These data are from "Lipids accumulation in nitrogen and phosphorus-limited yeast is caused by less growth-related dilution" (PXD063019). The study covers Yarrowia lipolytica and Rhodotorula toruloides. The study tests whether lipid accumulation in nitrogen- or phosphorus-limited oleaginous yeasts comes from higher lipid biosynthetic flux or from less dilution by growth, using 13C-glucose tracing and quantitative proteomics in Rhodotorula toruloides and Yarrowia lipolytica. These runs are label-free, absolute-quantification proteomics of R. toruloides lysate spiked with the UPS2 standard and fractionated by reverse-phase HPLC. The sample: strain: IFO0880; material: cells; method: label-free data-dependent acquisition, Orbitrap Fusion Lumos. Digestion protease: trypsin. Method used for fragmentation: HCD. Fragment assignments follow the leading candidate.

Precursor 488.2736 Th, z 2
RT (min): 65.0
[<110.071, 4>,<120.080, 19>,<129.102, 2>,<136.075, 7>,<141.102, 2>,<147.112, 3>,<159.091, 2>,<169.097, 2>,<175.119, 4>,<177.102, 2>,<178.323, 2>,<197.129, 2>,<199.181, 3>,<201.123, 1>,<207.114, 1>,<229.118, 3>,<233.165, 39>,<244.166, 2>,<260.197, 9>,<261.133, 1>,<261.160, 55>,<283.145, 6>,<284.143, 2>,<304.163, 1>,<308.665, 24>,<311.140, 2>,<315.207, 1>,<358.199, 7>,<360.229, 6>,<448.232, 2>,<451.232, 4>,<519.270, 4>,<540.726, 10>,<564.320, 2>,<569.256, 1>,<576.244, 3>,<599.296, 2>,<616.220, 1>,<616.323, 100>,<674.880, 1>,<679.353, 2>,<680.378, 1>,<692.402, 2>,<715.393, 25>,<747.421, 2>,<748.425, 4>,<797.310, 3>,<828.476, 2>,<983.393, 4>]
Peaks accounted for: [(175.119, "y1 +R"), (448.232, "y3 +SW"), (519.270, "y4 +A"), (616.323, "y5 +P"), (308.665, "y5^2"), (715.393, "y6 +V"), (358.199, "y6^2"), (828.476, "y7 +L"), (261.160, "b2 +FL"), (360.229, "b3 +V"), (599.296, "y5-NH3"), (233.165, "a2"), (141.102, "int(PA-CO)"), (169.097, "int(PA)"), (197.129, "int(VP)"), (120.080, "imm(F)"), (159.091, "imm(W)")]
Best candidate: FLVPASWR
How sure: very high, 99%
Could also be: none in contention
Modifications: none; Precursor mass error: -1.2 ppm; Share of listed intensity explained: 76%; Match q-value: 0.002; Precursor neutral mass: 974.533 Da; Residues the ladder does not order: S6-W7